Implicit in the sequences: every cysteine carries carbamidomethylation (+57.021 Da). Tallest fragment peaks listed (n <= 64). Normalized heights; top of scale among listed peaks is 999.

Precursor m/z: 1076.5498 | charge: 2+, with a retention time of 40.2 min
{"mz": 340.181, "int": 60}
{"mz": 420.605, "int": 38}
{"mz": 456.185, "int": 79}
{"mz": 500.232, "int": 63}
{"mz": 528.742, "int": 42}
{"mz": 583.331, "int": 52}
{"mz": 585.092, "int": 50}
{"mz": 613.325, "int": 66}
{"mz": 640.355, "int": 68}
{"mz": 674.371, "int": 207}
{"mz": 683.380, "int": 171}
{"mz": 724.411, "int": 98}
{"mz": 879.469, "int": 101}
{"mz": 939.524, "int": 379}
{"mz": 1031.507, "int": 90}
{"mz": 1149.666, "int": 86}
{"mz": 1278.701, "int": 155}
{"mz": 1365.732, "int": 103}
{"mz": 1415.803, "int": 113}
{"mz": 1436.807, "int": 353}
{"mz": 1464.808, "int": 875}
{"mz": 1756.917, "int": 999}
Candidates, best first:
1) ILQEELGRPIESVYEYVD: 90%
Modifications: none | Chemical formula: C97H150N22O33 | Monoisotopic mass: 2151.0736 Da | Observed mass: 2151.085 Da | Peptide ends: one end was not made by the enzyme
Assignments:
  613.325 b5
  674.371 b12-H2O++
  683.380 b12++
  939.524 b8
  1149.666 b10
  1278.701 b11
  1365.732 b12
  1436.807 a13
  1464.808 b13
  1756.917 b15

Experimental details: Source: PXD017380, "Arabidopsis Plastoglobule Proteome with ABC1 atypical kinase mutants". Source organism: Arabidopsis thaliana. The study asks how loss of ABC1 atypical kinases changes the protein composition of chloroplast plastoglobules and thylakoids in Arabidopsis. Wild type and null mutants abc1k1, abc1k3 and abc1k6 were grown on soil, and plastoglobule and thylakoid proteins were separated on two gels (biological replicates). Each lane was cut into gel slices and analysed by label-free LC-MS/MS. Sample details: strain: Col-0; time: 2.5 weeks growth; medium: soil, 16 hour photoperiod. The digesting enzyme was trypsin. The instrument was Q Exactive.